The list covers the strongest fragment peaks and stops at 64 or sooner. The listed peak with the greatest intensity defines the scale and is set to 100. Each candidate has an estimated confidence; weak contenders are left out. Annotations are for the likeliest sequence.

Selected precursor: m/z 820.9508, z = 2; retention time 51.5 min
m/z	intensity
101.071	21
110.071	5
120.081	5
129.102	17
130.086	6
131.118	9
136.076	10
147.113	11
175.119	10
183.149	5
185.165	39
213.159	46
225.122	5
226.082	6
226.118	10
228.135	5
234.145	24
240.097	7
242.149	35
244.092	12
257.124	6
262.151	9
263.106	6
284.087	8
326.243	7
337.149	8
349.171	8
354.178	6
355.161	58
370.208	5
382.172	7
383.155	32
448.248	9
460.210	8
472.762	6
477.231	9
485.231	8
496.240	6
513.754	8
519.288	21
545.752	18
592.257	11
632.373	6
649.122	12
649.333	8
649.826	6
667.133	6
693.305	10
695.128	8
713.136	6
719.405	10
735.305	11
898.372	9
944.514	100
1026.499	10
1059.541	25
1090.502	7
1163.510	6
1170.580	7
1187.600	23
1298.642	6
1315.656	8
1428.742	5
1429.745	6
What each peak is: [(175.119, "y1 +R"), (262.151, "y2 +S"), (448.248, "y4 +SV"), (519.288, "y5 +A"), (632.373, "y6 +I"), (719.405, "y7 +S"), (944.514, "y9 +PQ"), (472.762, "y9++"), (1059.541, "y10 +D"), (1187.600, "y11 +Q"), (1315.656, "y12 +Q"), (1428.742, "y13 +L"), (213.159, "b2 +LV"), (326.243, "b3 +L"), (1170.580, "y11-NH3"), (1298.642, "y12-NH3"), (649.333, "y12-H2O++"), (649.826, "y12-NH3++"), (185.165, "a2"), (226.118, "int PQ"), (242.149, "int LQ"), (244.092, "int QD"), (257.124, "int QQ"), (370.208, "int LQQ"), (101.071, "Q immonium"), (1429.745, "y13 iso1")]
Best candidate: LVLQQDPQSIASVSR 0.99
Chemical formula: C70H121N21O24 | Calculated monoisotopic mass: 1639.8893 Da | Error: -1.4 ppm | Bonds covered: 11 of 14 | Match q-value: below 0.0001 | Precursor neutral mass: 1639.887 Da | Residues the ladder does not order: L1-V2, P7-Q8, S12-V13

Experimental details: organism=Drosophila melanogaster. Proteolytic enzyme: trypsin. Instrument used: Q Exactive. Fragmentation used: HCD.